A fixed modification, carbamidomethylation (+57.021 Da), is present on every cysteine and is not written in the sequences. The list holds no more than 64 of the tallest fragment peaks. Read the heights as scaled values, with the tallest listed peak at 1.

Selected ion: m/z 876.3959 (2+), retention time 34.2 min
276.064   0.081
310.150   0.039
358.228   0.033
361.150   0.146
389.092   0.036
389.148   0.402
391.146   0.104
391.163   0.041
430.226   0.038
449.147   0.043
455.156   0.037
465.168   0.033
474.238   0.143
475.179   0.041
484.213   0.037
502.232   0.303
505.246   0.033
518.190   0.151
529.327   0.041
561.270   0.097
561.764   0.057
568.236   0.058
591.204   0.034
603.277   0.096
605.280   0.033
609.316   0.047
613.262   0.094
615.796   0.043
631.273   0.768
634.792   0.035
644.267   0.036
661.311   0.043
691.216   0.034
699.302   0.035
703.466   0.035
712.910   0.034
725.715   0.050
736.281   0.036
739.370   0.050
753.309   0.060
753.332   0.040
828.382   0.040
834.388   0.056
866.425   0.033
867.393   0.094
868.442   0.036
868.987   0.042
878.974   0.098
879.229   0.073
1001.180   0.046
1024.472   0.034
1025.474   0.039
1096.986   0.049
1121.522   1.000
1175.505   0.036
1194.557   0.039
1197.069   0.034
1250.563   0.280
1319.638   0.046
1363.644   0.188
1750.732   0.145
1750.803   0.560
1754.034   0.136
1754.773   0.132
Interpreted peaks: {"y4": 568.236, "y6": 753.309, "y9": 1024.472, "y10": 1121.522, "y10^2": 561.270, "y11": 1250.563, "y12": 1363.644, "b2": 276.064, "b3": 389.148, "b4": 502.232, "b5": 631.273, "y6-17": 736.281, "b5-18": 613.262, "a3": 361.150, "a4": 474.238, "a5": 603.277, "parent-18^2": 867.393, "y9 13C": 1025.474}
Peptide: CDILEPGTLQGYDRD
Reliability: 99%
Modified residues: only the fixed ones
Molecular formula: C73H114N20O28S
Calculated monoisotopic mass: 1750.7832 Da
Mass error: -3.4 ppm
Explained intensity: 57%
Bond coverage: 7 of 14
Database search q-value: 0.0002
Species: Escherichia coli
Measured neutral mass: 1750.777 Da
Order not fixed by the main ion series: C1-D2, G7-L9, Q10-G11, Y12-D15

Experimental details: The study's record names Saccharomyces cerevisiae and Escherichia coli str. K-12 substr. W3110. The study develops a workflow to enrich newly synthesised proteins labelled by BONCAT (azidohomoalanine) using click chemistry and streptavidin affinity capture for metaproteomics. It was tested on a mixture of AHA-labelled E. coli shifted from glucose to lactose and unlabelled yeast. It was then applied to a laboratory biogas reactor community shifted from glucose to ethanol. Proteins were digested with trypsin. Measured on Bruker Daltonics timsTOF series.